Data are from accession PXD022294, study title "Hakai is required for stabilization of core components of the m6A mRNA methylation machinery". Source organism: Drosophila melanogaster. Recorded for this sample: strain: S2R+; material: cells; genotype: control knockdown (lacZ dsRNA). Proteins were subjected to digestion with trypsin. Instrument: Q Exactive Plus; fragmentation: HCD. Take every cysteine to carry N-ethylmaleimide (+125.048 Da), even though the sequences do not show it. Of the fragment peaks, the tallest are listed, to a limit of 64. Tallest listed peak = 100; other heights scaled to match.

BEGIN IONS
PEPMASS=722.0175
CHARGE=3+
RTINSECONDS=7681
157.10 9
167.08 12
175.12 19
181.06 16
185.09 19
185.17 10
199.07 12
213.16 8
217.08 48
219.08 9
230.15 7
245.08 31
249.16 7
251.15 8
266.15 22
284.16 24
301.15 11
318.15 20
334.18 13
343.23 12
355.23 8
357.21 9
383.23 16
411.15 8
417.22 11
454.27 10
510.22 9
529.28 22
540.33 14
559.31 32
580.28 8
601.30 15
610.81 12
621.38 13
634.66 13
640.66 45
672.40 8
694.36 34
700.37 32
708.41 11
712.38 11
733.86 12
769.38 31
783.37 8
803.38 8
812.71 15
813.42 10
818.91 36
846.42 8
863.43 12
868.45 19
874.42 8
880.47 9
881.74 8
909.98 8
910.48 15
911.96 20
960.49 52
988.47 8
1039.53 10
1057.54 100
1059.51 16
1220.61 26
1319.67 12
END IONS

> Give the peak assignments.
y4 540.33 | y6 712.38 | y7 813.42 | y8 960.49 | y9 1057.54 | y9++ 529.28 | y10 1220.61 | y10++ 610.81 | y11 1319.67 | y12++ 733.86 | y13++ 769.38 | y14++ 818.91 | y15++ 868.45 | y16++ 911.96 | y17+++ 640.66 | b2 245.08 | y6-H2O 694.36 | y9-H2O 1039.53 | b4-H2O 411.15 | b5-H2O 510.22 | a2 217.08 | int(PS-CO) 157.10 | int(PS-H2O) 167.08 | int(PS) 185.09 | int(AM[Oxidation]) 219.08 | int(PSV-H2O) 266.15 | int(PSV) 284.16 | int(VAM[Oxidation]) 318.15 | int(SVVA) 357.21 | int(PSVV) 383.23 | int(VVAM[Oxidation]) 417.22 | int(PSVVA) 454.27 | int(PSVVAM[Oxidation]) 601.30

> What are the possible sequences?
DEPSVVAM[Oxidation]VYPFTGDHKQK (99%)